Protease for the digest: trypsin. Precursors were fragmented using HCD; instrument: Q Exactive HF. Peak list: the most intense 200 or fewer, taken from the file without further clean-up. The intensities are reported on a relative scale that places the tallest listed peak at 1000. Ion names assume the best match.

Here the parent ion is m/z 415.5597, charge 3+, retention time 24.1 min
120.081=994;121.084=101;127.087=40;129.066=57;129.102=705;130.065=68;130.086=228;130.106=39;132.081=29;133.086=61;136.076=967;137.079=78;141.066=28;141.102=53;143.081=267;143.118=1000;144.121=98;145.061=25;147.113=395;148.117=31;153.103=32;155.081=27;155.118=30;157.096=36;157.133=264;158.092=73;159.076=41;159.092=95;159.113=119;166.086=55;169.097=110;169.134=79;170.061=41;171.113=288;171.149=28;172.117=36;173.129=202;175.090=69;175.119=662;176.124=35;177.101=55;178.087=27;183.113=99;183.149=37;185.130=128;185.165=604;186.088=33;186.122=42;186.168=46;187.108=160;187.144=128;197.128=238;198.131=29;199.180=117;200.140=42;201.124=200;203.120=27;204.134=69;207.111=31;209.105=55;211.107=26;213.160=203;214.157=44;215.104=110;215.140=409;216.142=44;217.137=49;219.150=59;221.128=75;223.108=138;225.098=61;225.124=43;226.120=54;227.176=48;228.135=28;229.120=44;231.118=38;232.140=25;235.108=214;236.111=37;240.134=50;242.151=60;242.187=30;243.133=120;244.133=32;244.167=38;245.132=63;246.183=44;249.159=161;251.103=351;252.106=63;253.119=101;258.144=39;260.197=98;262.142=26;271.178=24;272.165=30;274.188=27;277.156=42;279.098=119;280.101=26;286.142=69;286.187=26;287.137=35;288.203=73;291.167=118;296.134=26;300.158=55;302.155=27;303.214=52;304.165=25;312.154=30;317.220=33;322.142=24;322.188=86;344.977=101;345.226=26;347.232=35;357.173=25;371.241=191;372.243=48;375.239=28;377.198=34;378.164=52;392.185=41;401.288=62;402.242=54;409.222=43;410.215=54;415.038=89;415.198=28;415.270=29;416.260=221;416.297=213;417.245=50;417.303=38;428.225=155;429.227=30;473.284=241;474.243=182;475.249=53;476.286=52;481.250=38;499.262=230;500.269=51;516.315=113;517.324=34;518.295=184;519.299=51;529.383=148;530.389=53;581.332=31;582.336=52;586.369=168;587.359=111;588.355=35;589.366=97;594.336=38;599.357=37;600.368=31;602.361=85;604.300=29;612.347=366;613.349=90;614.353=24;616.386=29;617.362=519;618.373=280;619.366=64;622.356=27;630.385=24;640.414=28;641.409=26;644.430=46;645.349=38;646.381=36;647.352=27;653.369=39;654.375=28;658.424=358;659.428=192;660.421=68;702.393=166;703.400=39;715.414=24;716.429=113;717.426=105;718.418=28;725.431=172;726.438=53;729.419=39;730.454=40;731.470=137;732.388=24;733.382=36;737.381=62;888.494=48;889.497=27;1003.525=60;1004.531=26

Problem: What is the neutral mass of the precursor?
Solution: 1243.657 Da, obtained as 3 × (m/z − 1.00728).

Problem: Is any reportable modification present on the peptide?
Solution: No, there is none to report.

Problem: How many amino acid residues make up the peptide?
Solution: Residues: 12.

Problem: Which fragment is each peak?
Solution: y1 (147.113), y2 (204.134), y3 (291.167), y4 (428.225), y5 (499.262), y6 (612.347), y7 (725.431), y8 (888.494), y9 (1003.525), b2 (143.081), b3 (242.151), b4 (357.173), y1-H2O (129.102), y1-NH3 (130.086), y2-H2O (186.122), y2-NH3 (187.108), y4-H2O (410.215), y5-H2O (481.250), y6-H2O (594.336), a3 (214.157), int AVD (286.142), int AHS (296.134), int IAH (322.188), int VDY (378.164), int IAHS (409.222), Imm-Y (136.076), y1-H2O 13C (130.106), Imm-Y 13C (137.079), y1 13C (148.117), y4 13C (429.227), y5 13C (500.269), y6 13C (613.349), y6 13C2 (614.353), y7 13C (726.438), y8 13C (889.497), y9 13C (1004.531)

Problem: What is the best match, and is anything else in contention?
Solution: AAVDYIIAHSGK, probability 99%

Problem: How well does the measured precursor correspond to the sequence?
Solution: The error is +0.9 ppm relative to the theoretical m/z of 415.5593.

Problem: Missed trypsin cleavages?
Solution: Missed sites: 0.